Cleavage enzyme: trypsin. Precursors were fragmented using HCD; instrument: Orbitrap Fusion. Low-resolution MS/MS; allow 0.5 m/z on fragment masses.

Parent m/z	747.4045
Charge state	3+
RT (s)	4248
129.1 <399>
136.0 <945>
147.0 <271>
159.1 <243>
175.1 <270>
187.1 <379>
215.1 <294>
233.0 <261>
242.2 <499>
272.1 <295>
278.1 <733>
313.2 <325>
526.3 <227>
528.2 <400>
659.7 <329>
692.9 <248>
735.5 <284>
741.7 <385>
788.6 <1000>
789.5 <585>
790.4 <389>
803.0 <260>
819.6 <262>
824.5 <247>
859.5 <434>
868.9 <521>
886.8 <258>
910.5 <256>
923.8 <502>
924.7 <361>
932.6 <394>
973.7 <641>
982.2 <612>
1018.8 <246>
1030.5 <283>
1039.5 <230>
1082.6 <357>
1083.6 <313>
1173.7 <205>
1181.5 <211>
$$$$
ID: YNVELIRAPEGFFYLRPR (90%)
Chemical formula: C106H158N28O26
Precursor error: +0.7 ppm
Intensity explained: 29%
Bond coverage: 5 of 17
Order not shown by the fragments: Y1-N2, E4-L15
Peak identities:
- 136.0: imm Y
- 175.1: y1
- 215.1: y3^2+
- 272.1: y2
- 278.1: b2
- 741.7: precursor-H2O^3+
- 932.6: y15^2+
- 982.2: y16^2+
- 1030.5: y17-NH3^2+ or y17-H2O^2+
- 1039.5: y17^2+ or b9-NH3